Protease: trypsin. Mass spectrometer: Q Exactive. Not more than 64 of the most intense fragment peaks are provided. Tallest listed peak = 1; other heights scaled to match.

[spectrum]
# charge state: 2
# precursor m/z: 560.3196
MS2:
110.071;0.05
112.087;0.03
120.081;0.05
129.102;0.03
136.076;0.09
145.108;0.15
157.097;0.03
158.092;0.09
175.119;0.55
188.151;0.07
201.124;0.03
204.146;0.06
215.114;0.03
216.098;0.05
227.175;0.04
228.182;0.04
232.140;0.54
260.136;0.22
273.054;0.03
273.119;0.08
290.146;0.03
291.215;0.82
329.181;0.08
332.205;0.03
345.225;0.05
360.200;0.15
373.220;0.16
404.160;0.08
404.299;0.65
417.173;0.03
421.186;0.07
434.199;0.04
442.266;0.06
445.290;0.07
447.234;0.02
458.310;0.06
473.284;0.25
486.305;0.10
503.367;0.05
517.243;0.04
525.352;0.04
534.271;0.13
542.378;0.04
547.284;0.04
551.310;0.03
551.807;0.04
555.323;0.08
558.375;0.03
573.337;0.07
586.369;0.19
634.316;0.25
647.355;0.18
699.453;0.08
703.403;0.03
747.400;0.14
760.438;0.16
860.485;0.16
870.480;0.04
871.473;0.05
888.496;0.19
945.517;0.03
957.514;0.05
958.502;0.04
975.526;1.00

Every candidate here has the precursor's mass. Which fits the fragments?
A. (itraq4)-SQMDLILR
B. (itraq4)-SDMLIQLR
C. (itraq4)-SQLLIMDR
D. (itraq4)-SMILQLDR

(C)
The number of matched b and y ions is 6 for A, 4 for B, 13 for C and 5 for D.

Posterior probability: 99%
Explained peaks: 112.087 -> immonium R-17, 145.108 -> tag ion, 158.092 -> y1-17, 175.119 -> y1, 204.146 -> a1, 232.140 -> b1, 273.119 -> y2-17, 290.146 -> y2, 332.205 -> a2, 360.200 -> b2, 404.160 -> y3-17, 421.186 -> y3, 445.290 -> a3, 473.284 -> b3, 517.243 -> y4-17, 534.271 -> y4, 551.310 -> p-18^2+, 551.807 -> p-17^2+, 558.375 -> a4, 586.369 -> b4, 647.355 -> y5, 699.453 -> b5, 760.438 -> y6, 870.480 -> y7-18, 871.473 -> y7-17, 888.496 -> y7, 945.517 -> b7